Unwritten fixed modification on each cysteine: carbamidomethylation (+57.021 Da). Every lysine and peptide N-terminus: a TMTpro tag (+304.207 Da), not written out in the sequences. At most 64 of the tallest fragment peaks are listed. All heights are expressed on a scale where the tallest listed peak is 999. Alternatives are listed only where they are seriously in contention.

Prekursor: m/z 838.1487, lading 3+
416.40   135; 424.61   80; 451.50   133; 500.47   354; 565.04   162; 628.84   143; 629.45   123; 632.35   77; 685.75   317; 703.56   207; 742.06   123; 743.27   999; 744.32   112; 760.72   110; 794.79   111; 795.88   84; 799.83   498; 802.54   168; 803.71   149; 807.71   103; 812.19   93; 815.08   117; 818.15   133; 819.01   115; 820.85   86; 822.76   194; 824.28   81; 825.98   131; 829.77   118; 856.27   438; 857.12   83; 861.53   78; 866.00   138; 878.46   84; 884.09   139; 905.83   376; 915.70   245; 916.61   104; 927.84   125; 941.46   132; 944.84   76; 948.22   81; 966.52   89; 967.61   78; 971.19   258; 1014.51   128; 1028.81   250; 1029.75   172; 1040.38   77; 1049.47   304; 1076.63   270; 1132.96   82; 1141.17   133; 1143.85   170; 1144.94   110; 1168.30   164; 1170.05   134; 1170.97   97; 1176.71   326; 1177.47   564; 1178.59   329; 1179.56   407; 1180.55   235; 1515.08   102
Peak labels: [(416.40, "y4"), (632.35, "y6"), (703.56, "y7"), (802.54, "y8"), (915.70, "y9"), (1028.81, "y10"), (1143.85, "y11"), (815.08, "y15^2+"), (500.47, "b3^2+"), (565.04, "b4^2+"), (685.75, "b6^2+"), (743.27, "b7^2+"), (799.83, "b8^2+"), (856.27, "b9^2+"), (905.83, "b10^2+"), (941.46, "b11^2+"), (1049.47, "b13^2+"), (1170.05, "b16^2+"), (1040.38, "b13-18^2+"), (628.84, "y12^2+ or b5^2+"), (916.61, "y9 13C"), (1029.75, "y10 13C"), (1144.94, "y11 13C")]
Leading candidate: FKDEQIDILVATDVAAR, 99%
Modifications: only the fixed ones; Monoisotopic mass: 2511.4194 Da; Precursor error: +1.9 ppm; Share of listed intensity explained: 48%; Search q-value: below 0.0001; From protein: Probable ATP-dependent RNA helicase DDX27 (DDX27, Q96GQ7); Residues: 478-494

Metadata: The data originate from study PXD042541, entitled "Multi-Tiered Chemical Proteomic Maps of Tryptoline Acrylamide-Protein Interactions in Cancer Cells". The sample comes from Homo sapiens. Conditions of this sample: strain: Ramos; material: cells. The sample was digested using trypsin. Fragmentation was carried out by CID. Fragment m/z values are accurate only to about 0.5.